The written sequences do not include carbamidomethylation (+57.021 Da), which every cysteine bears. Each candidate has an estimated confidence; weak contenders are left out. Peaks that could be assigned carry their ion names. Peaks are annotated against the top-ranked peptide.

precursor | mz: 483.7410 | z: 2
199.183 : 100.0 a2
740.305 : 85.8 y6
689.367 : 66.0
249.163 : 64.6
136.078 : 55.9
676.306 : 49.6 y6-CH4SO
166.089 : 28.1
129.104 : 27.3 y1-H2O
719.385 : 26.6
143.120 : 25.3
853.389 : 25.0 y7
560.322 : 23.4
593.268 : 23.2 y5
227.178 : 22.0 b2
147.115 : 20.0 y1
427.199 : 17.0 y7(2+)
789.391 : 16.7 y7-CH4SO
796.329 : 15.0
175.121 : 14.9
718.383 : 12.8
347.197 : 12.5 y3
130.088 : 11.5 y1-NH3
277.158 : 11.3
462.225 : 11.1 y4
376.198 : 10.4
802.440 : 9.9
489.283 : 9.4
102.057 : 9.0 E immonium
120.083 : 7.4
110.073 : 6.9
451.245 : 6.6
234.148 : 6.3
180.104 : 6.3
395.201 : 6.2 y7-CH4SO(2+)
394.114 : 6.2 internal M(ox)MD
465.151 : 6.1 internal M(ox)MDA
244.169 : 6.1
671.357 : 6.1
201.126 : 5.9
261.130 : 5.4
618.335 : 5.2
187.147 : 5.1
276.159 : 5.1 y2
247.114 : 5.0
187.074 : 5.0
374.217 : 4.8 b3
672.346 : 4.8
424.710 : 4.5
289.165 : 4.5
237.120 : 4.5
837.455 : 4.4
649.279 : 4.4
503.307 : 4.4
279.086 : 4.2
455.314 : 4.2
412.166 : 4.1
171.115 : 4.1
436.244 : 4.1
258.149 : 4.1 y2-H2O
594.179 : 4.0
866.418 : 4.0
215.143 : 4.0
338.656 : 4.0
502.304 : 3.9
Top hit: IIM(ox)MDAEK, 0.99
Modifications: oxidation on M3
Precursor error: +11.6 ppm
Matched intensity: 47%
Measured neutral mass: 965.467 Da
Stretches of unproven order: none
Likely interfering peptide: YIEAISNR (2+, m/z 483.27): 175.121 = y1, 277.158 = b2, 289.165 = y2, 376.198 = y3, 489.283 = y4, 560.322 = y5, 689.367 = y6

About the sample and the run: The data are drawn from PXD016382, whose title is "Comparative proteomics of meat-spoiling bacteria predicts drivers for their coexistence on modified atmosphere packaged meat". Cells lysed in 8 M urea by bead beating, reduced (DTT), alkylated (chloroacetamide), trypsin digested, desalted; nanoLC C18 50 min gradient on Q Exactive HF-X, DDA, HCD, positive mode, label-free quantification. Sample details: material: bacterial cells; medium: meat simulation medium; time: exponential growth phase. Protein digestion was performed with trypsin. Setup: Q Exactive HF-X, HCD.